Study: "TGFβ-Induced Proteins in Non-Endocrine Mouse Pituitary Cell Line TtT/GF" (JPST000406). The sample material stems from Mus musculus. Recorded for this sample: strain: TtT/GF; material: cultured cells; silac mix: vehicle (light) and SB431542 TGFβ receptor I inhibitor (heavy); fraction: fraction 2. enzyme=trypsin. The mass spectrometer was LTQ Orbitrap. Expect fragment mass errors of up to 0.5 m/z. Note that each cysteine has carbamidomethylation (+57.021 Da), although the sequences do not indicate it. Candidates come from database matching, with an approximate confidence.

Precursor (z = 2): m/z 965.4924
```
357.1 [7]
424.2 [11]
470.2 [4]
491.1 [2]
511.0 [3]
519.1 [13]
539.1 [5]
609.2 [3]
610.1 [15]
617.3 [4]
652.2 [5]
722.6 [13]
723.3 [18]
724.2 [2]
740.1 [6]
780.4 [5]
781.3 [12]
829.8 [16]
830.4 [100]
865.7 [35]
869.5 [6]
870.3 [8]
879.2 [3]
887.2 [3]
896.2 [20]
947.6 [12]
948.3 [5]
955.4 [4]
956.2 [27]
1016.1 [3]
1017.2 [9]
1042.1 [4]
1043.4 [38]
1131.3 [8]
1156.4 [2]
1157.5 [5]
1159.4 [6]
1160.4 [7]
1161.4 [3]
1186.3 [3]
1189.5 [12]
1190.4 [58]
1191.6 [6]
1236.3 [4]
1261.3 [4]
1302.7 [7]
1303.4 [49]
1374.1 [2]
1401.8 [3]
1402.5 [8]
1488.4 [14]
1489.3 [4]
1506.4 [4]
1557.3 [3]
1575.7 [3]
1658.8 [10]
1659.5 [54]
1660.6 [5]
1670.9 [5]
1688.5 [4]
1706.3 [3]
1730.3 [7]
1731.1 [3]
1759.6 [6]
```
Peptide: QAAPCVLFFDELDSIAK(+6.02), confident
Modifications: a heavy SILAC label on K17
Theoretical neutral mass: 1928.9649 Da
Bond coverage: 11 of 16
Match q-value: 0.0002
Taxon: Mus musculus
Residues the ladder does not order: Q1-A2, P4-C5, S14-K17
What each peak is: 830.4 -> y14 2+ | 1190.4 -> y10 | 1659.5 -> y14 | 1303.4 -> y11 | 1043.4 -> y9 | 865.7 -> y15 2+ | 956.2 -> precursor-H2O 2+ | 896.2 -> y8 | 723.3 -> b7-NH3 | 610.1 -> b6-NH3 | 1488.4 -> b13-H2O | 781.3 -> y7 | 424.2 -> y4 | 1017.2 -> b9-NH3 | 1402.5 -> y12 | 870.3 -> b8-NH3 | 1131.3 -> b10-H2O | 740.1 -> b7 | 1759.6 -> b16-H2O | 1660.6 -> y14 isotope | 539.1 -> y5 | 652.2 -> y6 | 1489.3 -> b13-H2O isotope | 1688.5 -> b15-H2O | 1506.4 -> b13 | 1261.3 -> b11-NH3 | 879.2 -> y8-NH3 | 511.0 -> b5-NH3 | 887.2 -> b8 | 609.2 -> b6-H2O | 724.2 -> b7-NH3 isotope